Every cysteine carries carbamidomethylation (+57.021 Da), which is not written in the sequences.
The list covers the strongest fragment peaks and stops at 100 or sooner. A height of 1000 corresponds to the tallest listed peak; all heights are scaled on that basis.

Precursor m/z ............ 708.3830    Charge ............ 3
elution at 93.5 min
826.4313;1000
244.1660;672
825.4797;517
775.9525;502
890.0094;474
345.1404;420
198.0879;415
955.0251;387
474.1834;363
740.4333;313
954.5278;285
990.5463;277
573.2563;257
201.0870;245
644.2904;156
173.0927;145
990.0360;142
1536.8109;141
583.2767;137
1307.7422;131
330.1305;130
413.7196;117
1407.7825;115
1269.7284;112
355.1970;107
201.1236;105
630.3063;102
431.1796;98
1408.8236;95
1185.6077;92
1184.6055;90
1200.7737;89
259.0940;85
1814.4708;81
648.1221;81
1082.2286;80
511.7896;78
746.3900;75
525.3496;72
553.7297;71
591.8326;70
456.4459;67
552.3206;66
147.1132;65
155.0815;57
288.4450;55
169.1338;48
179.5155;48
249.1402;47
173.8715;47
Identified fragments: {"y1": 147.1132, "y2": 244.1660, "y5": 630.3063, "y7": 826.4313, "y7^2+": 413.7196, "y10^2+": 591.8326, "y12": 1408.8236, "y13^2+": 740.4333, "y14^2+": 775.9525, "y15^2+": 825.4797, "y16^2+": 890.0094, "y17^2+": 954.5278, "y18^2+": 990.0360, "b3": 345.1404, "b4": 474.1834, "b5": 573.2563, "b6": 644.2904, "y3-17": 355.1970, "b2-18": 198.0879, "int. AE-28": 173.0927, "int. AE": 201.0870, "int. SL": 201.1236, "int. EE": 259.0940, "int. AEE": 330.1305, "int. PVEEQ": 583.2767, "y17^2+ iso1": 955.0251, "y18^2+ iso1": 990.5463}
Best hit: (+43.01)-TAEEVAALIRSLPVEEQPK
Conf.: high, 99%
Mods: carbamylation on the N-terminus | Molecular formula: C92H155N25O32 | Calculated mass: 2122.1270 Da | Intensity explained: 80% | From protein: Pre-mRNA-processing-splicing factor 8 (PRPF8, Q6P2Q9) | Protein positions: 1841-1859 | Measured neutral mass: 2122.127 Da | Order not shown by the fragments: R10-L12, P13-V14, E15-Q17

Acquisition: organism=Homo sapiens. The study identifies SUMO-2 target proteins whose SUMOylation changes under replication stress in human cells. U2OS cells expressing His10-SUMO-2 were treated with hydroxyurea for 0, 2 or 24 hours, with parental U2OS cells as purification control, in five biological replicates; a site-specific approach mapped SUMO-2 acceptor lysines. Recorded for this sample: strain: U2OS; treatment: hydroxyurea; time: 2 h; extract: His10-SUMO-2 conjugate purification (denaturing). Digestion protease: trypsin. Precursors were fragmented using HCD.